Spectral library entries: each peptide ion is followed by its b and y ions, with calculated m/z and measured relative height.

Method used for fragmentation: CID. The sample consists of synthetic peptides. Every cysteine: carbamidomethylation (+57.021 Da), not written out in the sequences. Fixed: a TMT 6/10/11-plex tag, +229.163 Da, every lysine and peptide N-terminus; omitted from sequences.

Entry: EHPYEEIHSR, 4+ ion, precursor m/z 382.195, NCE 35
344.170 ... 100 y8+++
496.272 ... 31 b2
256.651 ... 18 y4++
507.740 ... 15 b6++
515.751 ... 13 y8++
248.639 ... 8 b2++
200.109 ... 7 y3++
262.151 ... 7 y2
467.225 ... 7 y7++
359.213 ... 5 b1
399.210 ... 5 y3
422.210 ... 3 b8+++
443.219 ... 2 b5++
564.282 ... 2 b7++
385.693 ... 1 y6++
389.856 ... 1 y9+++
641.337 ... 1 y5
770.379 ... 1 y6

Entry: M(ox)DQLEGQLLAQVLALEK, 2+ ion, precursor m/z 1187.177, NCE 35
1100.688 ... 100 y8
1511.936 ... 100 y12
689.440 ... 75 y4
802.524 ... 75 y5
1213.772 ... 75 y9
376.276 ... 50 y1
505.318 ... 50 y2
618.402 ... 50 y3
862.418 ... 50 b5
901.592 ... 50 y6
1029.651 ... 50 y7
1160.582 ... 50 b8
1273.666 ... 50 b9
1326.856 ... 50 y10
1344.703 ... 50 b10
1571.830 ... 50 b12
1684.914 ... 50 b13
1882.121 ... 50 y15
492.233 ... 25 b2
1047.498 ... 25 b7
1472.762 ... 25 b11
1640.978 ... 25 y13
1755.951 ... 25 b14
1998.078 ... 25 b16

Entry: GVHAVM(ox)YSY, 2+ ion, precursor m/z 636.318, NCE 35
420.734 ... 100 b6++
502.265 ... 52 b7++
545.781 ... 45 b8++
693.424 ... 39 b5
523.319 ... 17 b3
594.356 ... 17 b4
347.216 ... 16 b5++
840.460 ... 15 b6
579.212 ... 11 y4
297.682 ... 9 b4++
386.260 ... 6 b2
432.177 ... 5 y3
269.113 ... 3 y2
886.376 ... 3 y7
1003.523 ... 3 b7
678.280 ... 2 y5
749.317 ... 2 y6
287.192 ... 1 b1
493.226 ... 1 y8++

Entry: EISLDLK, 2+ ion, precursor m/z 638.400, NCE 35
489.360 ... 100 y2
787.440 ... 96 b5
359.213 ... 30 b1
804.503 ... 27 y5
917.587 ... 21 y6
376.276 ... 16 y1
472.297 ... 16 b2
604.387 ... 14 y3
559.329 ... 13 b3
900.524 ... 10 b6
672.413 ... 9 b4
717.471 ... 7 y4
402.755 ... 2 y5++